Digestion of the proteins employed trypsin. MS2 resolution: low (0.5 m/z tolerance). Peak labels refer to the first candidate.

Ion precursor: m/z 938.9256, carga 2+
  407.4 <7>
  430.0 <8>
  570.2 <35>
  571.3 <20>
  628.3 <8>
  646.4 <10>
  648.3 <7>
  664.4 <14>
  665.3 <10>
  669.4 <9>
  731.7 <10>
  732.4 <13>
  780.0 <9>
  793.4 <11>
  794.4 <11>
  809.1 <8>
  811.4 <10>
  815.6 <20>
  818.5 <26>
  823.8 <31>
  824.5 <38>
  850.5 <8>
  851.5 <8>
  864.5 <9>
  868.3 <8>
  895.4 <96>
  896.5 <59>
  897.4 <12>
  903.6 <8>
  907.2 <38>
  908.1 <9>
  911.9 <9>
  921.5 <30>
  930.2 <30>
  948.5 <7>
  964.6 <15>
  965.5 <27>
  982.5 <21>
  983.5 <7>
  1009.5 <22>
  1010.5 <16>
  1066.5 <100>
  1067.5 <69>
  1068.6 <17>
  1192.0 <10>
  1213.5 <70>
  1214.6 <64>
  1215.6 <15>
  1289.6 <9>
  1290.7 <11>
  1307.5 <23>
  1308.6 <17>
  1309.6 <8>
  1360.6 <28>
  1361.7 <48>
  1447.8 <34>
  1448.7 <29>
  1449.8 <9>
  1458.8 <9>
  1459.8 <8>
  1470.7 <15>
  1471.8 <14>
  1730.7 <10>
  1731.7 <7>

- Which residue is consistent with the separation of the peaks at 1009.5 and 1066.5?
  The residue matching the gap of 57.0 is glycine (G), residue mass 57.0.

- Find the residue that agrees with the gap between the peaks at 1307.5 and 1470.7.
  For a gap of 163.2, the match is tyrosine (Y), with residue mass 163.1.

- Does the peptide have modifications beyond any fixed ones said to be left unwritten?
  Modifications to report: none.

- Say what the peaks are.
  407.4 y3 +MEK, 570.2 y4 +Y, 669.4 y5 +V, 895.4 y7 +PE, 1009.5 y8 +N, 1066.5 y9 +G, 1213.5 y10 +F, 1360.6 y11 +F, 1447.8 y12 +S, 823.8 y14++ +AQ, 664.4 b6, 811.4 b7 +F, 868.3 b8 +G, 982.5 b9 +N, 1307.5 b12 +PEV, 1470.7 b13 +Y, 1730.7 b15 +ME, 646.4 b6-H2O, 793.4 b7-H2O, 850.5 b8-H2O, 965.5 b9-NH3, 1289.6 b12-H2O, 930.2 parent-H2O++, 896.5 y7 iso1, 983.5 b9 iso1, 1010.5 y8 iso1, 1067.5 y9 iso1, 1214.6 y10 iso1, 1308.6 b12 iso1, 1448.7 y12 iso1, 1471.8 b13 iso1, 1731.7 b15 iso1

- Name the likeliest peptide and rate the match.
  TEAQSFFGNPEVYMEK
Probability: 99%

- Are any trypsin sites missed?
  None.

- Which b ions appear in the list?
  b6, b7, b8, b9, b12, b13 and b15.